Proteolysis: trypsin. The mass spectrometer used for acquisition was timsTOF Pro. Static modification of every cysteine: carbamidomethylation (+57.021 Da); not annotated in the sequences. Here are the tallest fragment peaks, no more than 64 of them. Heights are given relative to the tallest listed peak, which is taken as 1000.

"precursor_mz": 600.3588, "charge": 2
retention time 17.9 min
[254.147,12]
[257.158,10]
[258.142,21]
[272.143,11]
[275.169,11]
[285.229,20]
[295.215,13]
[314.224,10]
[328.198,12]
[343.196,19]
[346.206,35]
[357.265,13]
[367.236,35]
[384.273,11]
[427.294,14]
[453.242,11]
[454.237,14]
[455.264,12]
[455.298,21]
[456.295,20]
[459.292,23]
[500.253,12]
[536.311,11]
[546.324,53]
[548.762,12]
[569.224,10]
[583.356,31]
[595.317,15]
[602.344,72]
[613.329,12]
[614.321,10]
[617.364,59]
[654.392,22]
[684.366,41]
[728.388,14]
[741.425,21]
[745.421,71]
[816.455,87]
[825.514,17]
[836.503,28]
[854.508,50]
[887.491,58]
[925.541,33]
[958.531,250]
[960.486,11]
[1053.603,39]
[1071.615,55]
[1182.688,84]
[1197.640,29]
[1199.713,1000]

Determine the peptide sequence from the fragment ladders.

Precursor m/z 600.3588, charge 2+, neutral mass 1198.703 Da.

y series from the C-terminal end, starting value H2O + H+ (19.018):
y2 275.169: +256.151 = a gap, perhaps K + Q
y3 346.206: +71.037 = A
y4 459.292: +113.086 = L/I
y5 546.324: +87.032 = S
y6 617.364: +71.040 = A
y7 745.421: +128.057 = Q
y8 816.455: +71.034 = A
y9 887.491: +71.036 = A
y10 958.531: +71.040 = A
y11 1071.615: +113.084 = L/I
The last y ion falls 128.10 short of MH+, which corresponds to K

b ions in order from the N-terminus, measured from a proton (1.007):
b 455.298: +454.291 = a gap, not read here
b 583.356: +128.058 = Q
b 654.392: +71.036 = A
b 741.425: +87.033 = S
b 854.508: +113.083 = L/I
b 925.541: +71.033 = A
b 1053.603: +128.062 = Q
Taking water and the last b ion from MH+ leaves 128.10 = K

Result: KIAAAQASLAQK, 1198.703 Da (calculated). These steps cannot tell L from I.

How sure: confident
Labelled peaks: 1199.713 is prec; 958.531 is y10; 816.455 is y8; 745.421 is y7; 617.364 is y6; 887.491 is y9; 1071.615 is y11; 546.324 is y5; 854.508 is b9; 1053.603 is b11; 367.236 is b4-NH3; 346.206 is y3; 925.541 is b10; 583.356 is b6; 836.503 is b9-H2O; 459.292 is y4; 654.392 is b7; 741.425 is b8; 258.142 is y2-NH3; 455.298 is b5; 285.229 is a3; 343.196 is int(ASLA); 728.388 is y7-NH3; 295.215 is b3-H2O; 328.198 is y3-H2O; 536.311 is y11 2+; 275.169 is y2